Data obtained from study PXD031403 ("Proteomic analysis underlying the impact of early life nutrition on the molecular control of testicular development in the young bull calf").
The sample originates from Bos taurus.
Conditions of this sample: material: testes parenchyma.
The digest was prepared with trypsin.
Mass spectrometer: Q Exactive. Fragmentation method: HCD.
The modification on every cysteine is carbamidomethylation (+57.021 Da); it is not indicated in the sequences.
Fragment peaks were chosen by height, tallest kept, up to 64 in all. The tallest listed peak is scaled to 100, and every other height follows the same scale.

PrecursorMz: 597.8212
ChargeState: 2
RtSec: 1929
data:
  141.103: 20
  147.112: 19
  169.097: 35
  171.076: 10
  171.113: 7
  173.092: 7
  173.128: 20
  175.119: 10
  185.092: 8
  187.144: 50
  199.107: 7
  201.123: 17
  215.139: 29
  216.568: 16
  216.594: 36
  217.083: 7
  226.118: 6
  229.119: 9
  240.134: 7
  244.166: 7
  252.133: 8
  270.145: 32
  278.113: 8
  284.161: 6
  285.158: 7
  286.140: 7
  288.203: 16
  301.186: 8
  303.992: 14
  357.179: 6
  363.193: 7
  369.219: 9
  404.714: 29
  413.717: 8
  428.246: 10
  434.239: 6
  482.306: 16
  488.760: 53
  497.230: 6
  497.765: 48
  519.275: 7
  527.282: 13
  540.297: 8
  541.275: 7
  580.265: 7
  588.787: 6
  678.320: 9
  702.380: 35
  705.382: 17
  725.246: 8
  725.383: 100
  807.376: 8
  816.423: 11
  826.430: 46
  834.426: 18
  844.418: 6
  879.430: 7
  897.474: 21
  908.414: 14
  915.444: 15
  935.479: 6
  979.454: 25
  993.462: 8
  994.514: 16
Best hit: LSPATPTPEGPK
Match probability: 99%
Theoretical neutral mass: 1193.6292 Da; Error: -1.1 ppm; Matched intensity: 54%; Protein's organism: Bos taurus; Neutral mass: 1193.628 Da; Residues whose order the peaks leave open: P6-T7, P8-E9
Peaks accounted for:
147.11: y1
244.17: y2
301.19: y3
527.28: y5
725.38: y7
363.19: y7^2
826.43: y8
413.72: y8^2
897.47: y9
994.51: y10
497.77: y10^2
541.28: y11^2
201.12: b2
369.22: b4
284.16: y3-NH3
404.71: y8-H2O^2
488.76: y10-H2O^2
173.13: a2
141.10: internal-PA-CO
169.10: internal-PA
171.11: internal-TP-CO
173.09: internal-AT
185.09: internal-SP
199.11: internal-TP
252.13: internal-PAT-H2O
270.15: internal-PAT
357.18: internal-SPAT